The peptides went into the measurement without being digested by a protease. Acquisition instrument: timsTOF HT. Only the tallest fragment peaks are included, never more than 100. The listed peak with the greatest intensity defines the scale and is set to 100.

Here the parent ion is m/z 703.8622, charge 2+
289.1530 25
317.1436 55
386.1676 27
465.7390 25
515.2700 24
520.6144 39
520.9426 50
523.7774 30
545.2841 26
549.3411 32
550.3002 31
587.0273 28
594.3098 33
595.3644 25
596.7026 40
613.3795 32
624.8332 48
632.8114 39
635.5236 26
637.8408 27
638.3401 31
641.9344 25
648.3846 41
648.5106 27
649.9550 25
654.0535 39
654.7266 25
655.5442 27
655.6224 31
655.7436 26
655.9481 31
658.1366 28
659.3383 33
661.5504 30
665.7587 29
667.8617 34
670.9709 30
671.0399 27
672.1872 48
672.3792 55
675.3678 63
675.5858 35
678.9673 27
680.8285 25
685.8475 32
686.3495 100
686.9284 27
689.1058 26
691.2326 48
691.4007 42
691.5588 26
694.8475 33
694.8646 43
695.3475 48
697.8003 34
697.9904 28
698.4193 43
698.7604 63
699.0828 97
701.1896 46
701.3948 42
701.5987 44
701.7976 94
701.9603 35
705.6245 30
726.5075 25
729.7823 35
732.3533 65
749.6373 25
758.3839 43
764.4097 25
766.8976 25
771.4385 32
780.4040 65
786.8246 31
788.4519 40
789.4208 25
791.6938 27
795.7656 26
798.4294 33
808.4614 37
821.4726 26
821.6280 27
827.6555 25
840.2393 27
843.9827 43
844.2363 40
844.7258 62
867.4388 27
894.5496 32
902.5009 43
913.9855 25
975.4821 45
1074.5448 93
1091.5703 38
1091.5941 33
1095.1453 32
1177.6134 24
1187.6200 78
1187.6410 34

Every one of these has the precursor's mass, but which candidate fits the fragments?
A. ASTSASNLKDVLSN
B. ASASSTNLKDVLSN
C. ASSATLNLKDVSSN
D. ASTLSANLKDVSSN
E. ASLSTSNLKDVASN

Best fit: B

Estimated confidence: confident, 99%
Peak identities: a4 289.15 | b4 317.14 | b5-H2O 386.17 | b12++ 594.31 | y12++ 624.83 | b13++ 637.84 | b13++ isotope 638.34 | y13-H2O++ 659.34 | y6 675.37 | precursor-H2O++ 694.85 | precursor-NH3++ 695.35 | b8 732.35 | y7-NH3 771.44 | y7 788.45 | y8 902.50 | b10 975.48 | b11 1074.54 | y11 1177.61 | b12 1187.62